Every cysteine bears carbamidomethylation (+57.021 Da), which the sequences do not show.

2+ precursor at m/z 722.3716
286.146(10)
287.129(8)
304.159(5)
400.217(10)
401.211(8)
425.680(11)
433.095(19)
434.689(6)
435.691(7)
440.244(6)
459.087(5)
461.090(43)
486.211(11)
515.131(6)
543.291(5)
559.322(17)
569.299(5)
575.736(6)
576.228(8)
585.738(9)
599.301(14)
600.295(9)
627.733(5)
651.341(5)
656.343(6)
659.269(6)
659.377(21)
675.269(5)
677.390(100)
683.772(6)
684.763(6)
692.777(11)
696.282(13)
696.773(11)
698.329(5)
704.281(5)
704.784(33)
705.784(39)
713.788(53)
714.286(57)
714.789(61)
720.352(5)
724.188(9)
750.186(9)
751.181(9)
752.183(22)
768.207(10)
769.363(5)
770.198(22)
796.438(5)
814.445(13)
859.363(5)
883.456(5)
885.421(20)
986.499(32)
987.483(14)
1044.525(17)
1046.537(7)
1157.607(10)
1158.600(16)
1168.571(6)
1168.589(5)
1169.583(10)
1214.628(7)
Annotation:
287.129,y4
400.217,y5
559.322,b5
599.301,b12-NH3++
600.295,y7
656.343,b14-NH3++
885.421,y10
1044.525,b10
1157.607,b11
1168.589,y13
1214.628,b12
Shortlist:
- FKPSVPTSEAIGGGP	favoured

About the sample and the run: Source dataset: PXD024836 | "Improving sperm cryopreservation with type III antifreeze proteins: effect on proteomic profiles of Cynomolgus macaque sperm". Recorded for this sample: organism: Macaca fascicularis; material: sperm. The protease here was trypsin. Spectrometer: timsTOF Pro.